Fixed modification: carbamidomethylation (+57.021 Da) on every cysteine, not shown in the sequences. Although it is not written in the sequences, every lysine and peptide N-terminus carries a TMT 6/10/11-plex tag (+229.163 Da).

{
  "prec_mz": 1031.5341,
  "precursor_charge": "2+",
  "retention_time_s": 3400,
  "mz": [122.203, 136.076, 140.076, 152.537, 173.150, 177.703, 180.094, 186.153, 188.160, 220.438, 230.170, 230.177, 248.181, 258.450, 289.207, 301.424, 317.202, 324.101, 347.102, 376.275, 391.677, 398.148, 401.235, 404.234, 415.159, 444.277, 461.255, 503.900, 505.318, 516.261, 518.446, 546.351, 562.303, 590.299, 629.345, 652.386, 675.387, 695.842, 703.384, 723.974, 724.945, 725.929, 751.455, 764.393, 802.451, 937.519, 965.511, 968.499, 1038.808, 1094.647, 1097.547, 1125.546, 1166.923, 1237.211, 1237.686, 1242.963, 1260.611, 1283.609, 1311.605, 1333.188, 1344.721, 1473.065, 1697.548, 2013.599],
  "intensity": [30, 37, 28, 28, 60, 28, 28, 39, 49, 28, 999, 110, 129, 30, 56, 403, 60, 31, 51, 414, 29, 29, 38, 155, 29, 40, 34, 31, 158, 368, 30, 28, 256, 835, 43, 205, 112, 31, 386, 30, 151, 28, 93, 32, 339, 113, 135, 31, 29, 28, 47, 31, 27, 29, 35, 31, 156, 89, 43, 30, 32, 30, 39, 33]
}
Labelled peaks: 230.17 (cleaved tag), 590.30 (b4), 376.28 (y1), 703.38 (b5), 802.45 (b6), 562.30 (a4), 652.39 (y3), 505.32 (y2), 1260.61 (y8), 404.23 (b2), 965.51 (b7), 937.52 (y6), 675.39 (a5), 751.46 (y4), 1283.61 (a10), 317.20 (b1), 289.21 (a1), 347.10 (int. CGQ[Deamidated]), 1097.55 (y7), 1311.61 (b10), 136.08 (imm. Y), 461.26 (b3), 1125.55 (b8), 324.10 (int. YC)
Assignment: SSGEIVYCGQ[Deamidated]VFEK
Reliability: secure, 98%
Elemental formula: C86[13C]8H146N18[15N]2O29S
Error: +2.0 ppm
Matched intensity: 68%
Bond coverage: 12 of 13
Protein match: Large ribosomal subunit protein eL20 (Rpl18a, P62717)
Location: 57-70
Species: Mus musculus
Precursor neutral mass: 2061.054 Da

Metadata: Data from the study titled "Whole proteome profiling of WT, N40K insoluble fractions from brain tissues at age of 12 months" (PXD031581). The specimen is from Mus musculus. Sample details: run type: fraction series; material: hippocampus; time: 12 months of age; extract: RIPA-insoluble fraction (8 M urea, 2% SDS); tmt mix: wild type and N40K transgenic; fraction: 36. The protease used was trypsin. MS2 spectra: HCD, acquired on Q Exactive HF.